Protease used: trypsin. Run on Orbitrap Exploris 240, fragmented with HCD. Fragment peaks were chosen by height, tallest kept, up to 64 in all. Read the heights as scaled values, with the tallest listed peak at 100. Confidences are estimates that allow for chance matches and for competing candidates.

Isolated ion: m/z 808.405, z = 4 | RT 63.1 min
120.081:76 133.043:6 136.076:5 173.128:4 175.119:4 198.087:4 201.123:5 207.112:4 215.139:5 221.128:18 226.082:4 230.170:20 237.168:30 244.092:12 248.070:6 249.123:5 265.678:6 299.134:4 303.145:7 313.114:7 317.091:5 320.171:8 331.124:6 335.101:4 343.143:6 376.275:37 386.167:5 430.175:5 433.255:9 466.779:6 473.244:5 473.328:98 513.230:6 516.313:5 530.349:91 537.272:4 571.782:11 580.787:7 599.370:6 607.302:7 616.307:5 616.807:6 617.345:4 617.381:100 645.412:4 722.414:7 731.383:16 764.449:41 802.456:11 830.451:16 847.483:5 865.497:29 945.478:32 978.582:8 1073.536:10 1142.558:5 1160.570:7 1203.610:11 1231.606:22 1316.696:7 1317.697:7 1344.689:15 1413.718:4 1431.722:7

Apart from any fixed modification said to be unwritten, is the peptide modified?
Yes. Present: carbamidomethylation on C14 and a TMT 6/10/11-plex tag on K28.

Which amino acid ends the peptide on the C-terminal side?
That is lysine (K).

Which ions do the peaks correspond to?
120.081 (immonium F); 133.043 (immonium C(cam)); 136.076 (immonium Y); 173.128 (internal-LS-CO); 201.123 (internal-LS); 215.139 (internal-LT); 221.128 (internal-TF-CO); 230.170 (cleaved tag); 237.168 (y2^2+); 244.092 (internal-DQ); 248.070 (internal-SC(cam)); 249.123 (internal-TF); 265.678 (y3^2+); 299.134 (internal-PSN); 303.145 (b2-NH3); 313.114 (internal-DQS-H2O); 317.091 (internal-SC(cam)S-H2O); 320.171 (b2); 331.124 (internal-DQS); 335.101 (internal-SC(cam)S); 376.275 (y1); 433.255 (b3); 473.244 (b8^2+); 473.328 (y2); 513.230 (internal-PSNVD); 530.349 (y3); 537.272 (b9^2+); 571.782 (b10-H2O^2+); 580.787 (b10^2+); 599.370 (y4-H2O); 607.302 (b11-H2O^2+); 616.307 (b11^2+); 616.807 (b11^2+ iso1); 617.345 (b5); 617.381 (y4); 731.383 (b6); 764.449 (y5); 802.456 (a7); 830.451 (b7); 847.483 (y6-H2O); 865.497 (y6); 945.478 (b8); 978.582 (y7); 1073.536 (b9); 1142.558 (b10-H2O); 1160.570 (b10); 1203.610 (a11); 1231.606 (b11); 1316.696 (a12); 1317.697 (a12 iso1); 1344.689 (b12); 1413.718 (b13-H2O); 1431.722 (b13)

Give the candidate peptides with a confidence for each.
{"YRLPSNVDQSALSC(cam)SLSADGMLTFSGPK(tmt)": "high, 99%"}

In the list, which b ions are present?
b2, b3, b5, b6, b7, b8, b9, b10, b11, b12 and b13.